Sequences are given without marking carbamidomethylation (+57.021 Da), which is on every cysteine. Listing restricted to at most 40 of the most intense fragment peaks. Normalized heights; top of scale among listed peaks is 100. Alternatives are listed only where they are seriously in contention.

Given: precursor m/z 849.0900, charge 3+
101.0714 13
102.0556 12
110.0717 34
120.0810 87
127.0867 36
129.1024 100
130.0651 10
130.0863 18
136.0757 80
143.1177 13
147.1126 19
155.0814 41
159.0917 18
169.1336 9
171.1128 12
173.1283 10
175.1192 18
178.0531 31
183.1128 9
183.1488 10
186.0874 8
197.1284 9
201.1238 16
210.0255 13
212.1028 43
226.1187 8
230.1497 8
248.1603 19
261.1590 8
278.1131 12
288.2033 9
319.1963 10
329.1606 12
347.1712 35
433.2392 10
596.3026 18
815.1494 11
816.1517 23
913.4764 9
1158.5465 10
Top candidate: GPGYGIMSIRVDGNDVFAVYNATK picked at isotope +1 - 0.85
Elemental formula: C113H174N30O35S; Calculated monoisotopic mass: 2543.2479 Da; Backbone bonds with an ion: 8 of 23; Protein: 2-oxoisovalerate dehydrogenase subunit alpha, mitochondrial (BCKDHA, P12694); Order not shown by the fragments: G1-P2, Y4-V16, F17-V19
Peak labels:
| m/z | ion |
|---|---|
| 147.1126 | y1 |
| 248.1603 | y2 |
| 319.1963 | y3 |
| 433.2392 | y4 |
| 596.3026 | y5 |
| 913.4764 | y8 |
| 155.0814 | b2 |
| 212.1028 | b3 |
| 129.1024 | y1-H2O |
| 130.0863 | y1-NH3 |
| 230.1497 | y2-H2O |
| 127.0867 | a2 |
| 143.1177 | int. GI-CO |
| 171.1128 | int. GI |
| 173.1283 | int. SI-CO |
| 183.1128 | int. SI-H2O |
| 186.0874 | int. NA |
| 201.1238 | int. SI |
| 278.1131 | int. YN |
| 120.0810 | immonium F |
| 136.0757 | immonium Y |

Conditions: The sample was prepared from Homo sapiens. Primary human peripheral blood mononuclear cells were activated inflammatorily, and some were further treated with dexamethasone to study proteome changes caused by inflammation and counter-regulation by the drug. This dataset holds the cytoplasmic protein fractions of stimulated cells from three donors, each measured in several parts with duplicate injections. Experimental condition: material: peripheral blood mononuclear cells; treatment: inflammatory stimulation; extract: cytoplasmic protein fraction; method: Q Exactive, shotgun LC-MS/MS. The enzyme used for digestion was trypsin. How were the ions fragmented? By HCD.